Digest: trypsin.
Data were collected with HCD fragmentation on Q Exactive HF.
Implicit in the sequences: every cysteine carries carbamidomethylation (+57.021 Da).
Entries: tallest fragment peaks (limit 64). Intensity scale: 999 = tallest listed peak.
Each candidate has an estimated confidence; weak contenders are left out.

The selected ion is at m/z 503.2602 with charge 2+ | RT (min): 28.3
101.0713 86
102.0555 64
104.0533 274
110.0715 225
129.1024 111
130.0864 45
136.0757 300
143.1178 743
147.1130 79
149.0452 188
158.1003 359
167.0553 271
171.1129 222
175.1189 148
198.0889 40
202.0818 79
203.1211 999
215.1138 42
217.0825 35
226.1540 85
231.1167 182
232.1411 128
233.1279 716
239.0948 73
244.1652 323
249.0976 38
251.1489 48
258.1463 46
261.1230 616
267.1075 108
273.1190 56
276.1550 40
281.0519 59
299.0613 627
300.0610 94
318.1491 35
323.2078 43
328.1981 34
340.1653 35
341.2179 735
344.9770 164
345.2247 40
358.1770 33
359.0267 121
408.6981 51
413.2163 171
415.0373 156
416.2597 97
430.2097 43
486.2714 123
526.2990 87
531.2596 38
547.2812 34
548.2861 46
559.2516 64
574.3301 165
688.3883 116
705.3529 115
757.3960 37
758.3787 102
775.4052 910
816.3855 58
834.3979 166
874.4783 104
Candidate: MVSNASALGR
Est. probability: 0.99
Modifications: none
Cleavages seen: 8 of 9
Explained peaks:
a2	203.1211
y8	775.4052
imm M	104.0533
b2	231.1167
y6	574.3301
y1	175.1189
y2	232.1411
y5-NH3	486.2714
y9	874.4783
y8-NH3	758.3787
y4	416.2597
internal SNA	273.1190
y2-NH3	215.1138
y3	345.2247
y8-H2O	757.3960
b3	318.1491
y3-NH3	328.1981